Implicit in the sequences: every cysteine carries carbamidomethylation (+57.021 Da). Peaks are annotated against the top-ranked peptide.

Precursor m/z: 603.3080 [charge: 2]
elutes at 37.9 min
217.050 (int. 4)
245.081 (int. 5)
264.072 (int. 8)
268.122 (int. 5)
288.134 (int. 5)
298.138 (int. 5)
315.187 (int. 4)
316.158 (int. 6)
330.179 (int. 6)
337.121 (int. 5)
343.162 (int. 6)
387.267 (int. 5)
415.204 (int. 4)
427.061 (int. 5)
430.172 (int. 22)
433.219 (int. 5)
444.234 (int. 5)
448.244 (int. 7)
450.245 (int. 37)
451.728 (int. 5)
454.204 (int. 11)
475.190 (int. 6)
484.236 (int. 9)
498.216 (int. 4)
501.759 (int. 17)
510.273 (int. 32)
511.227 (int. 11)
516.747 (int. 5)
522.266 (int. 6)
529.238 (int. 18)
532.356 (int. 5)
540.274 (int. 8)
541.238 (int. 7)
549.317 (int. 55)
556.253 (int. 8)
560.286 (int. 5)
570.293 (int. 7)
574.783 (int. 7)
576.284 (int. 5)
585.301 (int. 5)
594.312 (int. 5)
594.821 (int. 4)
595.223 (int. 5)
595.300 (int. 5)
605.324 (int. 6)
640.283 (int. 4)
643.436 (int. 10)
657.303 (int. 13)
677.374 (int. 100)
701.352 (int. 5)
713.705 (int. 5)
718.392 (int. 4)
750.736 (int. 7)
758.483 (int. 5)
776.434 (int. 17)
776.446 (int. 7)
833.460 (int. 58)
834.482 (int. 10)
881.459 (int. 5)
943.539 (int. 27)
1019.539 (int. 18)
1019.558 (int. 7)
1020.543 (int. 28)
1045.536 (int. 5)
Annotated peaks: 450.245: y4, 549.317: y5, 677.374: y6, 776.446: y7, 833.460: y8, 1019.539: y9, 510.273: y9^2, 430.172: b4, 529.238: b5, 657.303: b6, 433.219: y4-NH3, 501.759: y9-NH3^2, 511.227: b5-H2O, 640.283: b6-NH3
Putative peptide: GEWGVQVGAFR
Est. probability: 0.99
Not ruled out: none close
Chemical formula: C55H80N16O15 | Precursor mass error: +2.1 ppm | Cleavages seen: 6 of 10 | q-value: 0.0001 | Protein: D-alanyl-D-alanine serine-type carboxypeptidase CrbA (crbA, A0A0H3C8K5) | Protein's organism: Caulobacter vibrioides | Residues whose order the peaks leave open: G1-E2, G8-R11

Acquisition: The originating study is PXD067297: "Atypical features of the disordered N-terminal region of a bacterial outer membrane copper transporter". In terms of species, the sample is from Caulobacter vibrioides NA1000. Experimental condition: strain: NA1000; medium: PYE. enzyme=trypsin. Data were collected on timsTOF Pro.